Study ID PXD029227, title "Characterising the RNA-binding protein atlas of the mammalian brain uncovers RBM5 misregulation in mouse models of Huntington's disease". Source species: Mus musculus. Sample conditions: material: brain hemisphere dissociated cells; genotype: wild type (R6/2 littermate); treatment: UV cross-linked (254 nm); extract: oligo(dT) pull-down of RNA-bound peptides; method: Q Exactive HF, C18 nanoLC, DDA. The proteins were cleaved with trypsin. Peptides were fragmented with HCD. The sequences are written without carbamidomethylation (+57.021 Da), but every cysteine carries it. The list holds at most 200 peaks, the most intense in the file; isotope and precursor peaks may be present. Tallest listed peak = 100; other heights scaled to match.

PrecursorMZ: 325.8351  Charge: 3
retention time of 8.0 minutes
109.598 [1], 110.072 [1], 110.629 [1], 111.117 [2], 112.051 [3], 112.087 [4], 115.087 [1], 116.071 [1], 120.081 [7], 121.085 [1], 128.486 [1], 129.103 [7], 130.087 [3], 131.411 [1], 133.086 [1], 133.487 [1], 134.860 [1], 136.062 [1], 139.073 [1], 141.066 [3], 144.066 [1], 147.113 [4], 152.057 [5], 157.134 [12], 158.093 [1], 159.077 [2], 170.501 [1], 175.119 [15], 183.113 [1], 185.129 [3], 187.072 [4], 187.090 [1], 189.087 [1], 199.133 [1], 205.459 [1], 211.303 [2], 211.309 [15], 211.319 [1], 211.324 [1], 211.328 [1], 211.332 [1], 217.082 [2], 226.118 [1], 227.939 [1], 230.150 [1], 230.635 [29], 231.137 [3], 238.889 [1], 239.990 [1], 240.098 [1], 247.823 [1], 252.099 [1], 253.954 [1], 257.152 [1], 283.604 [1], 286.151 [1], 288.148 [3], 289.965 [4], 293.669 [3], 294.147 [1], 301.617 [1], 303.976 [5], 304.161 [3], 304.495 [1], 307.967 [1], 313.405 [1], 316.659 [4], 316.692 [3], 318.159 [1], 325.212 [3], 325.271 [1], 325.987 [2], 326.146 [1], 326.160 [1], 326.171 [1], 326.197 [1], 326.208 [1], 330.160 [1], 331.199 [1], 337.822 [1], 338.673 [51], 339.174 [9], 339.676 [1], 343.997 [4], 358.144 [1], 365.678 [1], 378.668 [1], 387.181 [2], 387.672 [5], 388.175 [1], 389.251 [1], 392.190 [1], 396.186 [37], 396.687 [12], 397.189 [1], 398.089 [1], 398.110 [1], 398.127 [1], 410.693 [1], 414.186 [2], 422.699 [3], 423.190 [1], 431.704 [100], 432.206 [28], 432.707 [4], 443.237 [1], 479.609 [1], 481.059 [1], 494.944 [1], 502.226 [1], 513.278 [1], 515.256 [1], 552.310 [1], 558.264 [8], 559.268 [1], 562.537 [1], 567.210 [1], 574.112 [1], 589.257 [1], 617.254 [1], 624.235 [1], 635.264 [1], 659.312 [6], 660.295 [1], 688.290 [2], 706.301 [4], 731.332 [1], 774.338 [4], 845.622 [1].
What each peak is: y1 +R = 175.119; y2 +E = 304.161; y3^2 +R = 230.635; y4^2 +D = 288.148; y5^2 +T = 338.673; y5^3 = 226.118; y6^2 +D = 396.186; y7^2 +A = 431.704; b2 +LA = 185.129; y1-NH3 = 158.093; y2-H2O = 286.151; y3-NH3 = 443.237; y4-NH3 = 558.264; y5-NH3 = 659.312; y5-NH3^2 = 330.160; y6-NH3 = 774.338; y6-H2O^2 = 387.181; y6-NH3^2 = 387.672; y7-H2O^2 = 422.699; y7-NH3^2 = 423.190; b7-H2O^2 = 392.190; a2 = 157.134; internal-AD-CO = 159.077; internal-AD = 187.072; internal-DT-CO = 189.087; internal-DT = 217.082; internal-TDRE = 502.226; immonium R-NH3 = 112.087; y3^2 13C = 231.137; y5^2 13C = 339.174; y5^2 13C2 = 339.676; y6-NH3^2 13C = 388.175; y6^2 13C = 396.687; y6^2 13C2 = 397.189; y7^2 13C = 432.206; y7^2 13C2 = 432.707; y4-NH3 13C = 559.268
Peptide: LADTDRER - secure, 99%
PTMs: none
Elemental formula: C38H66N14O16
Monoisotopic mass: 974.4781 Da
Error: +5.5 ppm
Explained intensity: 72%
Bonds covered: 7 of 7
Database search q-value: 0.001
Protein match: CUGBP Elav-like family member 6 (Celf6, Q7TN33)
Protein positions: 211-218
Precursor neutral mass: 974.483 Da